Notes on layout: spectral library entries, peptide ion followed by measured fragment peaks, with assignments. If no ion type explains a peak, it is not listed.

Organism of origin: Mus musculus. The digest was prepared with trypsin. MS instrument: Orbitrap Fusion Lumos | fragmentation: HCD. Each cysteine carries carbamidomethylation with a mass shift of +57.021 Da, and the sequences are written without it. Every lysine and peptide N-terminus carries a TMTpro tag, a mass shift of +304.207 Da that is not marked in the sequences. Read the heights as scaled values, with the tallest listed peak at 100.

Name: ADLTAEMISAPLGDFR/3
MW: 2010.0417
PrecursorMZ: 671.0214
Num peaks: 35
102.055 11 E immonium
104.053 22 M immonium
120.080 5 F immonium
175.119 10 y1
183.112 3 int. IS-H2O
183.149 6 int. PL-CO
201.087 14 int. AE
201.123 5 int. IS
211.144 5 int. PL
261.091 3 int. EM
268.165 3 int. PLG
302.136 4 int. TAE
305.161 4 y2-NH3
305.214 6 intact tag
322.187 64 y2
352.690 12 y6(2+)
376.251 7 b1
383.191 8 int. PLGD
491.277 23 b2
494.235 7 y4
604.363 20 b3
607.319 7 y5
687.345 6 y6-NH3
687.401 36 b4-H2O
704.372 71 y6
758.441 5 b5-H2O
775.407 22 y7
776.452 33 b5
862.442 77 y8
877.495 6 a6
905.490 100 b6
975.530 21 y9
1036.530 24 b7
1106.563 9 y10
1235.610 6 y11
Confidence: very high, 99%

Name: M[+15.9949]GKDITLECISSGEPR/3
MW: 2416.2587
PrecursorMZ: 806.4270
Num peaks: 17
112.087 3 R-NH3 immonium
158.092 7 y1-NH3
175.119 17 y1
255.145 21 y2-NH3
272.172 100 y2
305.214 23 intact tag
528.803 11 b4(2+)
545.268 7 y5
632.299 10 y6
785.095 18 prec-CH4SO(3+)
836.953 7 b9(2+)
905.414 11 y8
983.521 5 y15(2+)
1034.457 12 y9
1147.540 16 y10
1248.586 14 y11
1361.670 16 y12
Confidence: very high, 98%

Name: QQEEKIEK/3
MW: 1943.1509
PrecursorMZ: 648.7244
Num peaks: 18
305.215 83 intact tag
405.280 22 a1
433.273 67 b1
451.320 100 y1
561.332 24 b2
562.355 11 y2-H2O
563.378 22 y4(2+)
580.364 70 y2
626.362 43 b5(2+)
627.900 38 y5(2+)
642.722 17 prec-H2O(3+)
662.375 18 a3
682.904 30 b6(2+)
690.375 43 b3
692.427 11 y6(2+)
693.447 60 y3
747.428 51 b7(2+)
819.418 30 b4
Confidence: very high, 99%

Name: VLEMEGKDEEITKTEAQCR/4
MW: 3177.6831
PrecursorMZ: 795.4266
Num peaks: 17
112.086 20 R-NH3 immonium
175.118 86 y1
305.214 91 intact tag
404.282 100 b1
534.244 62 y4
646.409 39 b3
663.285 33 y5
755.920 46 b8(2+)
758.400 33 y14(3+)
764.335 41 y6
820.446 49 b9(2+)
834.933 49 y11(2+)
884.966 55 b10(2+)
906.490 46 b5
1137.113 40 y14(2+)
1280.669 40 y8-NH3
1331.656 34 y17(2+)
Confidence: very high, 99%

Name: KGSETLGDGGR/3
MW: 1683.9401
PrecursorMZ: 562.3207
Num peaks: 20
112.087 6 R-NH3 immonium
158.092 14 y1-NH3
175.119 39 y1
215.113 4 y2-NH3
272.135 7 y3-NH3
289.162 100 y3
305.214 17 intact tag
369.264 5 b1(2+)
397.773 4 b2(2+)
441.287 4 b3(2+)
461.212 9 y5
505.810 9 b4(2+)
556.331 13 b5(2+)
574.292 5 y6
612.877 5 b6(2+)
641.388 8 b7(2+)
675.340 15 y7
698.900 25 b8(2+)
891.415 5 y9
948.439 21 y10
Confidence: very high, 99%

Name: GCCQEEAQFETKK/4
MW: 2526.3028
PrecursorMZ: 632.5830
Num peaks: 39
101.071 11 Q immonium
102.055 14 E immonium
120.081 11 F immonium
173.092 6 int. EA-CO
183.077 6 int. EA-H2O
200.103 10 int. AQ
201.087 22 int. EA
241.082 30 int. EE-H2O
258.109 12 int. QE
259.093 18 int. EE
289.097 11 int. CQ
305.215 18 intact tag
312.119 5 int. EEA-H2O
330.128 6 int. EEA
362.236 21 b1
442.315 28 y2(2+)
451.320 100 y1
492.839 45 y3(2+)
494.272 15 a2
522.267 86 b2
548.354 7 y4-H2O(2+)
557.360 63 y4(2+)
621.888 4 y5-H2O(2+)
630.895 80 y5(2+)
654.302 15 a3
682.298 59 b3
685.916 8 y6-H2O(2+)
686.413 22 y6-NH3(2+)
694.924 33 y6(2+)
730.443 39 y7(2+)
782.363 7 a4
794.965 20 y8(2+)
810.357 42 b4
859.486 8 y9(2+)
911.404 6 a5
939.400 27 b5
1068.443 20 b6
1139.480 11 b7
1267.543 5 b8
Confidence: very high, 99%